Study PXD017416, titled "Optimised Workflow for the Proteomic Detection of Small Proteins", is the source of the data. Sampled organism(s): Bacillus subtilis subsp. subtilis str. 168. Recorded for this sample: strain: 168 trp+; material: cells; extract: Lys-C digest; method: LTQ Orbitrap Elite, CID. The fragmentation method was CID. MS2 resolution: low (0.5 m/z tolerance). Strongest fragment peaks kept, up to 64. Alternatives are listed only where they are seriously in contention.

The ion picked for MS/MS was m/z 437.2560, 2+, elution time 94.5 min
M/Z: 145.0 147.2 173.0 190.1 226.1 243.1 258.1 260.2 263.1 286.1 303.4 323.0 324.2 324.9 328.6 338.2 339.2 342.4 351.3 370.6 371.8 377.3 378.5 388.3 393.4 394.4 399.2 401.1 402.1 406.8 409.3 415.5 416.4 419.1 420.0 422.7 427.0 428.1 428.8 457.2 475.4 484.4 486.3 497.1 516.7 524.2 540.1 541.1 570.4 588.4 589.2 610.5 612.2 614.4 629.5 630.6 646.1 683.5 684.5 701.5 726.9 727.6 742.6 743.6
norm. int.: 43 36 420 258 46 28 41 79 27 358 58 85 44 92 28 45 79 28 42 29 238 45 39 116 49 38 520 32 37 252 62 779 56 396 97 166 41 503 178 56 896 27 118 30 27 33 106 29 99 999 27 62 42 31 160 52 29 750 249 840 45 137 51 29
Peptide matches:
  (+43.01)-EILSQLK - 0.90
PTMs: carbamylation on the N-terminus | Elemental formula: C38H68N10O13 | Calculated mass: 872.4967 Da | Precursor mass error: +0.8 ppm | Intensity explained: 50% | Backbone bonds with an ion: 6 of 6 | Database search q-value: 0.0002 | Protein: DNA topoisomerase 1 (topA, P39814) | Protein positions: 226-232 | Organism: Bacillus subtilis | Residues the ladder does not order: none
Assigned peaks: 588.4 y5, 475.4 y4, 701.5 y6, 399.2 b3, 428.1 parent-H2O++, 173.0 b1, 286.1 b2, 727.6 b6, 486.3 b4, 388.3 y3, 570.4 y5-H2O, 260.2 y2, 457.2 y4-H2O, 147.2 y1, 614.4 b5, 589.2 y5 isotope